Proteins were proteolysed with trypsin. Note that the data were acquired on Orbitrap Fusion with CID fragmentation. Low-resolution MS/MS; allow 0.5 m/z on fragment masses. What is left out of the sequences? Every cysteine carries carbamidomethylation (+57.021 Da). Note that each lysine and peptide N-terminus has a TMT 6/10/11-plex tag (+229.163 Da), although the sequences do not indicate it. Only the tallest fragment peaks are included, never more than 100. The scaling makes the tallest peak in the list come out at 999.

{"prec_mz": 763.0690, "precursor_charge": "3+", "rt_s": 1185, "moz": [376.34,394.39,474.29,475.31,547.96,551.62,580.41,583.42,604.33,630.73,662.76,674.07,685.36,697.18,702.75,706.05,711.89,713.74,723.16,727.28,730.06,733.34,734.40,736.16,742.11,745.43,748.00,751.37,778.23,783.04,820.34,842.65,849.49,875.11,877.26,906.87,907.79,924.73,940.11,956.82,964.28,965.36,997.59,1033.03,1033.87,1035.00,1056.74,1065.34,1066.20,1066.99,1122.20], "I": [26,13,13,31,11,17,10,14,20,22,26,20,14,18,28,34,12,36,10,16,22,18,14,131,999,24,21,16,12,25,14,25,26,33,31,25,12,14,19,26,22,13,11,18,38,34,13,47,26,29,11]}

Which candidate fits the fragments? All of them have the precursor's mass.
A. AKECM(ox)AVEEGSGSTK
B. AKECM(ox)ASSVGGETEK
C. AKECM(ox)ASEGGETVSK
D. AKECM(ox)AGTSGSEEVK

Pick D, AKECM(ox)AGTSGSEEVK.

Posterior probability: 0.99
Assigned peaks: 742.11 -> y12-H2O^2+ or y12-NH3^2+, 1065.34 -> y8, 475.31 -> y2, 877.26 -> y6, 1066.20 -> y8 isotope, 906.87 -> b13^2+, 964.28 -> y7, 604.33 -> y3, 965.36 -> y7 isotope